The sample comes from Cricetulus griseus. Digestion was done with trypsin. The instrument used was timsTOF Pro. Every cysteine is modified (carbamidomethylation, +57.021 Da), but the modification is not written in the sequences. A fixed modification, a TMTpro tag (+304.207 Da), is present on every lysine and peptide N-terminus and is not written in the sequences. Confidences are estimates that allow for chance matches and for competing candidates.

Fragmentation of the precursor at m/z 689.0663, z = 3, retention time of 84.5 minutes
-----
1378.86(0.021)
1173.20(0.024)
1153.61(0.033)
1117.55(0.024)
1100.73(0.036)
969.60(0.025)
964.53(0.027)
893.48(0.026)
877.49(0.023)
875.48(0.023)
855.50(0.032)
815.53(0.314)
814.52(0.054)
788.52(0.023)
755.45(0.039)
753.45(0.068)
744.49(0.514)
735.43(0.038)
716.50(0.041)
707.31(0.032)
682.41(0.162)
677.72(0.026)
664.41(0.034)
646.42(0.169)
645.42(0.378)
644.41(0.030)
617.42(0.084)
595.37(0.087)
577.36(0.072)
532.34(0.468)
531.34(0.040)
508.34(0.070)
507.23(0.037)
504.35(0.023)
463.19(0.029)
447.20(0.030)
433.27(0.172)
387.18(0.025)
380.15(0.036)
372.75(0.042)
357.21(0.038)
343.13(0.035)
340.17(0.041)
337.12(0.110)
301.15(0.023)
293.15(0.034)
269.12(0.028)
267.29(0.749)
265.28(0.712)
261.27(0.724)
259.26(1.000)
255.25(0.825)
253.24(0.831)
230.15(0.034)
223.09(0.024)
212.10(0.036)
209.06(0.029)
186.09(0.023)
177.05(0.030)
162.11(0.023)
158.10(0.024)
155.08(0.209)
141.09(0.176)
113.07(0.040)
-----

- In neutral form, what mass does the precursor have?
  Evaluating 3 × (m/z − 1.00728) gives 2064.177 Da.

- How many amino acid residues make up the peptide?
  It contains 16 residues.

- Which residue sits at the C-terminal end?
  Lysine, i.e. K.

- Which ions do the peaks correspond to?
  {"269.12": "int(PGN)", "301.15": "int(AGTA)", "433.27": "b(1)", "504.35": "a(2)", "508.34": "y(2)", "532.34": "b(2)", "577.36": "y(3)-H2O", "595.37": "y(3)", "617.42": "a(3)", "645.42": "b(3)", "682.41": "y(4)", "735.43": "y(5)-H2O", "744.49": "b(4)", "753.45": "y(5)", "815.53": "b(5)", "964.53": "y(8)-H2O", "969.60": "b(7)", "1153.61": "y(10)"}

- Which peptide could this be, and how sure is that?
  QVLVAPGNAGTASSGK (prob. 99%)

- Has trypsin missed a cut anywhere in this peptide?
  The peptide contains none.

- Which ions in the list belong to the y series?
  y2, y3, y4, y5 and y10.